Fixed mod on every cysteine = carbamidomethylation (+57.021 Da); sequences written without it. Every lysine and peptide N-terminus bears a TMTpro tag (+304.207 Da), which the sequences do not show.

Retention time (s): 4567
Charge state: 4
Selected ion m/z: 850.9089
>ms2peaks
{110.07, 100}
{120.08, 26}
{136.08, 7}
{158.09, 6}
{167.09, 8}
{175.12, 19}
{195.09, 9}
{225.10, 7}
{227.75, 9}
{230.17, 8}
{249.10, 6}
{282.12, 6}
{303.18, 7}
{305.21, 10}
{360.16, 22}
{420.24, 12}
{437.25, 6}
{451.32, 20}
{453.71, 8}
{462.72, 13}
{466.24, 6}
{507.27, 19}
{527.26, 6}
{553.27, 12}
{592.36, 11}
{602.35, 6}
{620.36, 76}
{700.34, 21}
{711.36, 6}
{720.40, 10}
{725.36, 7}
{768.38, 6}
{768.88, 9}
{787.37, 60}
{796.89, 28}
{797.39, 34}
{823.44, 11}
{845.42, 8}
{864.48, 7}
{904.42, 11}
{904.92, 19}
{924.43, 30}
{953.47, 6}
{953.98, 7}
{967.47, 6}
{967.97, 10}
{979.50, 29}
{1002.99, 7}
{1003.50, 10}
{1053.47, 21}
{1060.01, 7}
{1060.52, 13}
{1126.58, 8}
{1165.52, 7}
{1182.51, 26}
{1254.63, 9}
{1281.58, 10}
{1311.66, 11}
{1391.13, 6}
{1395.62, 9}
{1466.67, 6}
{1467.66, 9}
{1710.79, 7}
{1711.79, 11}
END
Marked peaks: 175.12 is y1, 303.18 is y3, 466.24 is y4, 553.27 is y5, 700.34 is y6, 787.37 is y7, 924.43 is y8, 462.72 is y8^2+, 1053.47 is y9, 1182.51 is y10, 1281.58 is y11, 1395.62 is y12, 1466.67 is y13, 1710.79 is y15, 904.42 is y16^2+, 420.24 is b1, 507.27 is b2, 620.36 is b3, 864.48 is b5, 979.50 is b6, 1126.58 is b7, 1254.63 is b8, 1311.66 is b9, 768.38 is b11^2+, 796.89 is b12^2+, 845.42 is b13^2+, 967.47 is b15^2+, 1002.99 is b16^2+, 1060.01 is b17^2+, 158.09 is y1-NH3, 453.71 is y8-H2O^2+, 602.35 is b3-H2O, 592.36 is a3, 167.09 is int. GH-CO, 195.09 is int. GH, 225.10 is int. HS, 282.12 is int. GHS, 360.16 is int. PFD, 527.26 is int. PPFAN, 110.07 is immonium H, 120.08 is immonium F, 136.08 is immonium Y, 305.21 is whole tag, 768.88 is b11^2+ isotope, 797.39 is b12^2+ isotope, 904.92 is y16^2+ isotope, 967.97 is b15^2+ isotope, 1003.50 is b16^2+ isotope, 1060.52 is b17^2+ isotope, 1467.66 is y13 isotope, 1711.79 is y15 isotope
Best candidate: DSLPFDFQGHSGPPFANVEEHSFSYGAR picked at isotope +1
Confidence: 90%
Also possible: none in contention
Calculated monoisotopic mass: 3398.5917 Da | Explained intensity: 88% | From protein: RNA-binding protein 6 (RBM6, P78332) | Position in protein: 51-78 | Protein's organism: Homo sapiens | Measured neutral mass: 3399.606 Da (M+1 peak)

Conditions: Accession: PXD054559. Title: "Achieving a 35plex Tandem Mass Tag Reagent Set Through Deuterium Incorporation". The specimen is from Homo sapiens. Experimental condition: material: cells. Digestion protease: trypsin. Peptides were fragmented with HCD.